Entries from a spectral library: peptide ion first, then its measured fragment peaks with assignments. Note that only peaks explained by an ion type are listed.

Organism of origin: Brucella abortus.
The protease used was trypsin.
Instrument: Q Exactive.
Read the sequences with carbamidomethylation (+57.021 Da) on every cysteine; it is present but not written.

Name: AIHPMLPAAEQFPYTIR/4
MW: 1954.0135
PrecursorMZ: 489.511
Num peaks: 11
120.081 100 immonium F
136.076 22 immonium Y
175.119 25 y1
322.188 10 b3
325.188 11 y5 2+
389.251 7 y3
550.283 8 b5
552.320 8 y4
649.359 57 y5
663.364 22 b6
1124.573 10 y9
Posterior probability: 99%

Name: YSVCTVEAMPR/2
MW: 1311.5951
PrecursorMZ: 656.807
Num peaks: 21
133.043 8 immonium C(cam)
136.073 56 immonium Y
175.120 21 y1
201.124 6 int. TV
223.109 28 a2
232.113 4 int. VC-CO
233.093 20 b2-H2O
251.106 23 b2
255.146 13 y2-NH3
260.109 5 int. VC
272.172 25 y2
332.162 21 b3-H2O
403.218 5 y3
474.248 34 y4
603.294 42 y5
702.362 41 y6
803.411 78 y7
946.425 4 y8-NH3
963.443 100 y8
1062.503 36 y9
1149.537 17 y10
Posterior probability: 99%

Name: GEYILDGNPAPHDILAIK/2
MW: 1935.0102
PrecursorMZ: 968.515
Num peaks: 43
129.103 5 y1-H2O
130.087 8 y1-NH3
136.076 76 immonium Y
147.113 15 y1
187.072 17 b2
227.175 3 int. IL
249.161 18 int. YI-CO
260.197 9 y2
277.155 9 int. YI
322.140 3 a3
331.234 14 y3
342.204 3 int. ILD
350.136 100 b3
400.182 3 int. LDGN
435.225 22 a4
444.321 11 y4
463.221 39 b4
518.236 6 int. PAPHD
537.819 3 y10 2+
548.310 8 a5
557.402 10 y5
576.313 15 b5
631.320 10 int. PAPHDI
647.351 15 int. PHDILA
672.431 6 y6
691.328 3 b6
737.403 3 y14 2+
862.399 2 b8
906.543 60 y8
977.592 10 y9
1013.457 3 b10-NH3
1030.490 13 b10
1074.633 92 y10
1188.674 10 y11
1245.698 36 y12
1343.686 6 y13-NH3
1360.724 35 y13
1379.612 2 b13
1456.796 3 y14-NH3
1473.815 30 y14
1492.715 6 b14
1605.798 3 b15
1676.816 6 b16
Posterior probability: 99%

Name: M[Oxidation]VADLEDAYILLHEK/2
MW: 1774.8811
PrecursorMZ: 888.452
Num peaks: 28
147.113 3 y1
183.113 21 b2-CH4SO
219.117 100 a2
247.112 49 b2
251.152 3 int. LH
254.149 12 b3-CH4SO
258.144 8 y2-H2O
267.109 14 int. HE
276.157 5 y2
300.134 3 b3-H2O
318.148 43 b3
369.178 12 b4-CH4SO
380.192 4 int. LHE
413.215 43 y3
433.174 31 b4
518.264 9 a5
526.294 36 y4
546.262 8 b5
639.385 30 y5
752.478 17 y6
915.543 19 y7
986.572 19 y8
1024.421 4 b9
1101.591 41 y9
1230.638 48 y10
1343.724 23 y11
1458.751 36 y12
1529.785 52 y13
Posterior probability: 99%

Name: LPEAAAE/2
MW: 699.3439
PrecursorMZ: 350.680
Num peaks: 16
130.052 82 y1-H2O
148.061 100 y1
201.088 15 y2-H2O
211.145 15 b2
214.117 3 int. AAA
219.098 18 y2
272.125 8 y3-H2O
298.140 84 int. PEA
322.176 9 b3-H2O
340.188 20 b3
369.178 61 int. PEAA
383.229 9 a4
411.225 31 b4
440.215 20 int. PEAAA
454.267 38 a5
482.262 30 b5
Posterior probability: 95%